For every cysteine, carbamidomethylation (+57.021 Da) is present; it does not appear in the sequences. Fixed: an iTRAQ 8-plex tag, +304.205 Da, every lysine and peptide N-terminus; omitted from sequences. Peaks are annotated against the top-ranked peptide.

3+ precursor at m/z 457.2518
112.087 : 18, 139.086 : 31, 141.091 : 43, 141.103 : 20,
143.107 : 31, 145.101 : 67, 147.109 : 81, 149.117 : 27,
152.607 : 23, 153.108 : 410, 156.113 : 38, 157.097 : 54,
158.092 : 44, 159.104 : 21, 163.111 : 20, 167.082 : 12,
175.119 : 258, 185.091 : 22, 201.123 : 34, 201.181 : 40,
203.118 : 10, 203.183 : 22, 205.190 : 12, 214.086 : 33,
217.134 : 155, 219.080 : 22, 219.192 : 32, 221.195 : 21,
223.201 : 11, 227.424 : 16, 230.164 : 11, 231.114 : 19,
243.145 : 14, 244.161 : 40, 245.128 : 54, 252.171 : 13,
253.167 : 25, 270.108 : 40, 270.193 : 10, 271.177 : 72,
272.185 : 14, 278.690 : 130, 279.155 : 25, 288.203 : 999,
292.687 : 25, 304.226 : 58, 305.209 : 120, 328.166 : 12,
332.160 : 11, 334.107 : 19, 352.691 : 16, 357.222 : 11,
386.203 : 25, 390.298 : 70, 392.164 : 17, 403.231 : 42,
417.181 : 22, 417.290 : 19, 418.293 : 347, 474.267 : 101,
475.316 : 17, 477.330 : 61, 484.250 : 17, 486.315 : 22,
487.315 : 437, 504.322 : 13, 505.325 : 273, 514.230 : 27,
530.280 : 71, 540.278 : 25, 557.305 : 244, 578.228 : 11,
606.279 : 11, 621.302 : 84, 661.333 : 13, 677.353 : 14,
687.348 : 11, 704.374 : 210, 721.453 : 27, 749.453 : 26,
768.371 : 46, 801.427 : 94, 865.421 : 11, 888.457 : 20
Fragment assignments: imm R-NH3 = 112.09 | internal SP-CO = 157.10 | y1-NH3 = 158.09 | internal SP-H2O = 167.08 | y1 = 175.12 | internal SP = 185.09 | internal PF-CO = 217.13 | internal M[Oxidation]A = 219.08 | internal PF = 245.13 | y2-H2O = 270.19 | y2-NH3 = 271.18 | y2 = 288.20 | internal SPF = 332.16 | internal M[Oxidation]AD = 334.11 | y3-NH3 = 386.20 | a1 = 390.30 | internal PFM[Oxidation] = 392.16 | y3 = 403.23 | b1 = 418.29 | y4 = 474.27 | a2 = 477.33 | b2-H2O = 487.32 | b2 = 505.33 | y5-CH4SO = 557.31 | internal PFM[Oxidation]AD = 578.23 | y5 = 621.30 | y6-CH4SO = 704.37 | a4 = 721.45 | b4 = 749.45 | y6 = 768.37 | y7-CH4SO = 801.43 | y7 = 865.42 | y8-CH4SO = 888.46
Best hit: LSPFM[Oxidation]ADIR (prob. 99%)
Modified residues: oxidation on M5
Formula: C54[13C]7H100N15[15N]O17S
Matched intensity: 67%
Backbone bonds with an ion: 8 of 8
Neutral mass: 1368.734 Da
Residues whose order the peaks leave open: none

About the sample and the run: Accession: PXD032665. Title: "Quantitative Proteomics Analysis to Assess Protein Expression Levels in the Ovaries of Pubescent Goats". Origin (species): Capra hircus. Experimental condition: strain: Anhui white goat; material: ovary; itraq mix: prepubertal and pubertal ovaries. The digest was prepared with trypsin. The measurements were made on Q Exactive HF.